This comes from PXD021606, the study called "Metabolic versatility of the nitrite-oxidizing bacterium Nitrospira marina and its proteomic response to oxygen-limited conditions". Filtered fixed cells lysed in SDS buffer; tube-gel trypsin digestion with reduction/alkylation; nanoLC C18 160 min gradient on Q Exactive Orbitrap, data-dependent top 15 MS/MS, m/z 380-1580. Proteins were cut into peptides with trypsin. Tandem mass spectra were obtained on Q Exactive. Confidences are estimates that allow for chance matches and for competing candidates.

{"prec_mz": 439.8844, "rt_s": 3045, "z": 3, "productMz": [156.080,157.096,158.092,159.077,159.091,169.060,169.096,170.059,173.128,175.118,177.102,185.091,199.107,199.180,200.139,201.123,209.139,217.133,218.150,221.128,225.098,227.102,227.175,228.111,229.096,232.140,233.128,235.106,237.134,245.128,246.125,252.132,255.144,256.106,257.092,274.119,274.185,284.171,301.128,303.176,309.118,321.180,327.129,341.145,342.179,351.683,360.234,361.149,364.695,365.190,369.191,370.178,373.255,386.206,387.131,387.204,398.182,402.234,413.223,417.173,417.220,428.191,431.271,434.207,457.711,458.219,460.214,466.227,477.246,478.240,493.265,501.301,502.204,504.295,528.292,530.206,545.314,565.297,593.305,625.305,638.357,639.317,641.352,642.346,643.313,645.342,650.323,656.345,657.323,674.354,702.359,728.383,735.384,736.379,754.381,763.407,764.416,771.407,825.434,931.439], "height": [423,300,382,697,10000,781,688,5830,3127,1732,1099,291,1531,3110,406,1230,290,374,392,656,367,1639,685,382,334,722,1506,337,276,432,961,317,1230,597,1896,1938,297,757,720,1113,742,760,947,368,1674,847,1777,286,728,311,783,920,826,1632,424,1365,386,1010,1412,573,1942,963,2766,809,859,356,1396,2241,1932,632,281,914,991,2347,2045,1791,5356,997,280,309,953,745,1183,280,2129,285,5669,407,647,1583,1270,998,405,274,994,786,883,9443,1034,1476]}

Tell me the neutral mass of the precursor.
Evaluating 3 × (m/z − 1.00728) gives 1316.631 Da.

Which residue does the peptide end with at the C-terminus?
K, lysine.

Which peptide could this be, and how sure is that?
WSLC(cam)PENAGRK, 0.99

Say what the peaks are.
159.091 imm W
246.125 a2
256.106 b2-H2O
274.119 b2
341.145 internal PEN
360.234 y3
369.191 b3-H2O
386.206 y7 2+
387.131 internal C(cam)PE
387.204 b3
431.271 y4
434.207 parent-NH3 3+
457.711 y8-NH3 2+
466.227 y8 2+
528.292 y5-NH3
545.314 y5
625.305 internal PENAGR
656.345 y6-H2O
657.323 y6-NH3
674.354 y6
754.381 y7-NH3
771.407 y7
931.439 y8

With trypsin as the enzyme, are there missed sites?
1 altogether: after R10.

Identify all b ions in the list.
b2 and b3.

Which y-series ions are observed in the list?
y3, y4, y5, y6, y7 and y8.